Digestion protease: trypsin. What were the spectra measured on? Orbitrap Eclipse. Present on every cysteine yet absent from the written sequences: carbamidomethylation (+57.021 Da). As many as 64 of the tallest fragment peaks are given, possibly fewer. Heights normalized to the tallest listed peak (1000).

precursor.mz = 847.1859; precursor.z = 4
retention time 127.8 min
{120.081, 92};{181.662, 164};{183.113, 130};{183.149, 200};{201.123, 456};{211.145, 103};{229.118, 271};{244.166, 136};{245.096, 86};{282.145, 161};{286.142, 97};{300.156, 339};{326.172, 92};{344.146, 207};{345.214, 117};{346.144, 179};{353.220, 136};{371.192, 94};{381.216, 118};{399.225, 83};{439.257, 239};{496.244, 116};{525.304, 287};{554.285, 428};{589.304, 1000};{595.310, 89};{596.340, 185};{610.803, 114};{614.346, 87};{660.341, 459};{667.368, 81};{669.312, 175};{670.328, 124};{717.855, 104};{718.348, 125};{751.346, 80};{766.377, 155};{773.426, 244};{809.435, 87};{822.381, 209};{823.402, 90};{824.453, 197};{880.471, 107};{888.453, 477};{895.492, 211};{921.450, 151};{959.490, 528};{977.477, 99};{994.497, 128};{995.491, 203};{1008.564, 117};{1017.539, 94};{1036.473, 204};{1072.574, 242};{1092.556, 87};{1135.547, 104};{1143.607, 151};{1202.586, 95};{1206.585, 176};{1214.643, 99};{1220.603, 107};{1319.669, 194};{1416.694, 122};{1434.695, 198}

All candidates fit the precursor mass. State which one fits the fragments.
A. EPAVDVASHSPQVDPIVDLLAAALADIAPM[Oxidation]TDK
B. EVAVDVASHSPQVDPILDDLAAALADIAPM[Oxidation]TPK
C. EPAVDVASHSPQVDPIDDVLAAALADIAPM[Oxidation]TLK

B, sequence EVAVDVASHSPQVDPILDDLAAALADIAPM[Oxidation]TPK. b and y ions that find a matching peak: 1 for A, 21 for B and 0 for C.

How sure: 0.99
Interpreted peaks: [(589.30, "y5"), (959.49, "y9"), (888.45, "y8"), (660.34, "y6"), (201.12, "a2"), (554.29, "internal-PILDD"), (300.16, "b3"), (525.30, "y5-CH4SO"), (229.12, "b2"), (773.43, "y7"), (1072.57, "y10"), (439.26, "internal-DPIL"), (895.49, "y9-CH4SO"), (344.15, "internal-LDD"), (995.49, "b10"), (183.15, "internal-PI-CO"), (1434.70, "b14"), (824.45, "y8-CH4SO"), (1319.67, "b13"), (596.34, "y6-CH4SO"), (346.14, "internal-PM[Oxidation]T"), (282.15, "b3-H2O"), (766.38, "b15^2+"), (1143.61, "y11"), (244.17, "y2"), (994.50, "b19^2+"), (1416.69, "b14-H2O"), (381.22, "b4-H2O"), (345.21, "y3"), (496.24, "b5-H2O"), (610.80, "b12^2+"), (1220.60, "b12"), (717.86, "b14^2+"), (211.15, "internal-PI"), (977.48, "b10-H2O"), (1214.64, "y12"), (286.14, "internal-AVD"), (1202.59, "b12-H2O"), (371.19, "internal-DLAA"), (326.17, "internal-DPI"), (595.31, "b6-H2O"), (245.10, "internal-PM[Oxidation]"), (399.23, "b4"), (667.37, "internal-PILDDL")]